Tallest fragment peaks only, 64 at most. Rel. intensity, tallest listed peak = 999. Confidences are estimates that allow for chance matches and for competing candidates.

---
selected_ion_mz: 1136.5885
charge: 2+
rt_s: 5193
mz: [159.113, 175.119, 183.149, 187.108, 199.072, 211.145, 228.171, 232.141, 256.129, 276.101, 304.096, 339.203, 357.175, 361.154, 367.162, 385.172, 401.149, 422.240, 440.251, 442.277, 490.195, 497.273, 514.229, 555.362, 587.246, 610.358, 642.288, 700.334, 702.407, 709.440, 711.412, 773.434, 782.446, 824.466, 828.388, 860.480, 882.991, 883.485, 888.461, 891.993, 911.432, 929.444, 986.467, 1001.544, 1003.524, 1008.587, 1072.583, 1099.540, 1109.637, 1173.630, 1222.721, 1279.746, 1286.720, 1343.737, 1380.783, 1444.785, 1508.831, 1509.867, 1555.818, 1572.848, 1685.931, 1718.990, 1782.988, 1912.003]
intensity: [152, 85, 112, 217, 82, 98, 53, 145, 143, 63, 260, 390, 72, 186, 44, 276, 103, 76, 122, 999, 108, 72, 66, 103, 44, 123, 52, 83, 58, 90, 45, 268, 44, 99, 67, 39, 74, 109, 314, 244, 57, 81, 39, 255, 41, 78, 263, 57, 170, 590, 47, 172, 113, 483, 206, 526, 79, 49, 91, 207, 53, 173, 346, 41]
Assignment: SVC(pam)EPLQTGITAIDAM(ox)IPIGR
Match probability: 90%
Modified residues: propionamide on C3 and oxidation on M16; Chemical formula: C97H166N26O32S2; Monoisotopic mass: 2271.1603 Da; Precursor error: +0.9 ppm; Bonds covered: 17 of 20; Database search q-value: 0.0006; Source protein: ATP synthase subunit alpha, chloroplastic (atpA, D1J797); Position in protein: 140-160; Species: Ectocarpus siliculosus; Observed mass: 2271.162 Da
Labelled peaks: 159.113 = a_2, 175.119 = y_1, 183.149 = internal PL-CO, 187.108 = b_2, 211.145 = internal PL, 232.141 = y_2, 276.101 = internal C(pam)E-CO, 304.096 = internal C(pam)E, 339.203 = internal PLQ, 361.154 = b_3, 401.149 = internal C(pam)EP, 440.251 = internal PLQT, 442.277 = y_4, 490.195 = b_4, 497.273 = internal PLQTG, 555.362 = y_5, 587.246 = b_5, 610.358 = internal PLQTGI, 700.334 = b_6, 709.440 = y_7-CH4SO, 773.434 = y_7, 824.466 = y_8-CH4SO, 828.388 = b_7, 882.991 = y_17-H2O++, 883.485 = y_17-NH3++, 888.461 = y_8, 891.993 = y_17++, 911.432 = b_8-H2O, 929.444 = b_8, 986.467 = b_9, 1001.544 = y_9, 1008.587 = y_10-CH4SO, 1072.583 = y_10, 1099.540 = b_10, 1109.637 = y_11-CH4SO, 1173.630 = y_11, 1222.721 = y_12-CH4SO, 1279.746 = y_13-CH4SO, 1286.720 = y_12, 1343.737 = y_13, 1380.783 = y_14-CH4SO, 1444.785 = y_14, 1555.818 = y_15-NH3, 1572.848 = y_15, 1685.931 = y_16, 1718.990 = y_17-CH4SO, 1782.988 = y_17

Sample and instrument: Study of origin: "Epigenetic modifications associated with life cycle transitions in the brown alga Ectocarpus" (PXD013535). The sample under study is from Ectocarpus siliculosus. Recorded for this sample: strain: Ec32; material: histones from isolated nuclei; extract: acid-extracted histones, SDS-PAGE gel band, protease digest. The peptides result from digestion with trypsin. Precursors were fragmented using HCD; instrument: Q Exactive HF-X.